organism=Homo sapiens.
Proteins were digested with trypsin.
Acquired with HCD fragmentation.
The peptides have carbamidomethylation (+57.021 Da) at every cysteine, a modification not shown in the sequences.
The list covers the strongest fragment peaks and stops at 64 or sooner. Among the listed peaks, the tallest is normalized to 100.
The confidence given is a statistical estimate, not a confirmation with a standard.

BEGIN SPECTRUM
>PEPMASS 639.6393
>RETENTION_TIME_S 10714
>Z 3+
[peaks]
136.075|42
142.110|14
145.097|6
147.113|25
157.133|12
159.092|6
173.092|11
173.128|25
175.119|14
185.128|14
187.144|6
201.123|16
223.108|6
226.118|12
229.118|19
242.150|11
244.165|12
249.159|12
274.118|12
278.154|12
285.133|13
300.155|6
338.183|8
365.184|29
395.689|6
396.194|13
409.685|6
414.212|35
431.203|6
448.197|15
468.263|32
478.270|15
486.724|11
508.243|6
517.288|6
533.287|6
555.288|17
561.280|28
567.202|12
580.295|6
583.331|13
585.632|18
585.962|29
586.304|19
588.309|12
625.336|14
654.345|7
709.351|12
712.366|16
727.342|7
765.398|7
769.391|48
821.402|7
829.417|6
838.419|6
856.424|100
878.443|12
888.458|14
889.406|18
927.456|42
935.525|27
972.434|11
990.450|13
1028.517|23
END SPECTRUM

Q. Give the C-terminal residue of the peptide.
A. K (lysine).

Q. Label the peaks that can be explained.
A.
y8 856.424
y7 769.391
immonium Y 136.075
y9 927.456
b3 414.212
y3 365.184
b4 561.280
y1 147.113
internal LS-28 173.128
y10 1028.517
b7 889.406
internal LS 201.123
y6 712.366
y4 478.270
internal YHF 448.197
y5 625.336
internal HF 285.133
b8 990.450
a2 249.159
y2 278.154
internal AT 173.092
b8-18^2 486.724
b8-18 972.434
internal AT-28 145.097
a4 533.287
b6^2 409.685
y8-18 838.419

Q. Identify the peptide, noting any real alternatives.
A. LYHFPCATASGSFLSMK
Estimated probability: 99%

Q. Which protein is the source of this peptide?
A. Histone-lysine N-methyltransferase 2D (KMT2D, O14686), residues 192 to 208.

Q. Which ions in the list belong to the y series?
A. y1, y2, y3, y4, y5, y6, y7, y8, y9 and y10.